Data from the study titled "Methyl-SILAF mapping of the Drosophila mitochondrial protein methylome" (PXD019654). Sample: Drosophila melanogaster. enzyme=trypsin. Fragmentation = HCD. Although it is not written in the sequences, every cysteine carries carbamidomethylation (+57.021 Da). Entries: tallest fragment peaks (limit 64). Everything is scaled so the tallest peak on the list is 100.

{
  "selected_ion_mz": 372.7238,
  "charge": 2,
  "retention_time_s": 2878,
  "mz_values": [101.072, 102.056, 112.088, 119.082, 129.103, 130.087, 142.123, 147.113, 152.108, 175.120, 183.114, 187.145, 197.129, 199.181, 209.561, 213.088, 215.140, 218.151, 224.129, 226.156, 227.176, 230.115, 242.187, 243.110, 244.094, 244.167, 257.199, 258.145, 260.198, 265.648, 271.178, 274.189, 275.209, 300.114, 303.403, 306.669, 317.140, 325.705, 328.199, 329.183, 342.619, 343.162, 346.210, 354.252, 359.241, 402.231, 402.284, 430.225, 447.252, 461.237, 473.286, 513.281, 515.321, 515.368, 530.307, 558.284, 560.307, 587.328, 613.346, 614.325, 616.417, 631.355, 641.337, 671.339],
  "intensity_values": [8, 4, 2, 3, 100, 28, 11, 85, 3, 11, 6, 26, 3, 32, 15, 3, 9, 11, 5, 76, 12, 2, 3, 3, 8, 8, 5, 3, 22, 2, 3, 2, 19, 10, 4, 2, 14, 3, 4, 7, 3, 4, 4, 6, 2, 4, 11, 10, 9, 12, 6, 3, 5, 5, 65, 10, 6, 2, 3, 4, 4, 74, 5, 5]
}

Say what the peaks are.
175.120	y1 +R
359.241	y3 +AL
473.286	y4 +N
530.307	y5 +G
631.355	y6 +T
215.140	b2 +IT
271.178	y2-NH3
513.281	y5-NH3
613.346	y6-H2O
614.325	y6-NH3
197.129	b2-H2O
187.145	a2
244.167	a3
243.110	internal GNA
112.088	imm R-NH3

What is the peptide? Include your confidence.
{"ITGNALR": "very strong"}
Likely co-fragmented peptide: CRLQVDQAK, 3+, precursor 373.20. Ions: y1 147.113, y2 218.151, b2 317.140, y3 346.210, b3 430.225, y4 461.237, b4 558.284, y5 560.307